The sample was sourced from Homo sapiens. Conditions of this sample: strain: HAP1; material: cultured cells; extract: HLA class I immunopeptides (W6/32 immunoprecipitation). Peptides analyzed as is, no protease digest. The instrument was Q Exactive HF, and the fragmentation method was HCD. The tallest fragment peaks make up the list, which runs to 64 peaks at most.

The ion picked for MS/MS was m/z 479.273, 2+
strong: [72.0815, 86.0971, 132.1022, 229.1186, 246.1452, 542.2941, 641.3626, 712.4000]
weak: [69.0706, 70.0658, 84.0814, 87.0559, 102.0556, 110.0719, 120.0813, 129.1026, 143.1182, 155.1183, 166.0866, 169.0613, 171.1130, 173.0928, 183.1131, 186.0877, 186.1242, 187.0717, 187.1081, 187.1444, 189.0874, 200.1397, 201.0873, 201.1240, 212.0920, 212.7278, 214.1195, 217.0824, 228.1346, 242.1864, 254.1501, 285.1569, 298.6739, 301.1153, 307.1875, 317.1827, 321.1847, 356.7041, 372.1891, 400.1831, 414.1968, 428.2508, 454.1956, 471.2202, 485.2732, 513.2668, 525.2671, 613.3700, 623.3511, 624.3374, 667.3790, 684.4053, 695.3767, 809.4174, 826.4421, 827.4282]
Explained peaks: y1 +I (132.1022) | y2 +N (246.1452) | y3 +A (317.1827) | b2 +KL (242.1864) | b4 +GE (428.2508) | b5 +N (542.2941) | b6 +V (641.3626) | b6++ (321.1847) | b7 +A (712.4000) | b7++ (356.7041) | b8 +N (826.4421) | y2-H2O (228.1346) | y2-NH3 (229.1186) | y5-NH3 (513.2668) | b5-NH3 (525.2671) | b6-H2O (623.3511) | b6-NH3 (624.3374) | b7-NH3 (695.3767) | b8-NH3 (809.4174) | a6 (613.3700) | a7 (684.4053) | LG-CO internal (143.1182) | GE-H2O internal (169.0613) | LG internal (171.1130) | AN internal (186.0877) | NV-CO internal (186.1242) | GE internal (187.0717) | NV internal (214.1195) | NVA internal (285.1569) | GEN internal (301.1153) | GENV internal (400.1831) | LGEN internal (414.1968) | immonium V (72.0815) | immonium K-NH3 (84.0814) | immonium L/I (86.0971) | immonium N (87.0559) | immonium E (102.0556)
Suggested sequence: KLGENVANI
ID confidence: 99%
Formula: C41H72N12O14
Monoisotopic mass: 956.5291 Da
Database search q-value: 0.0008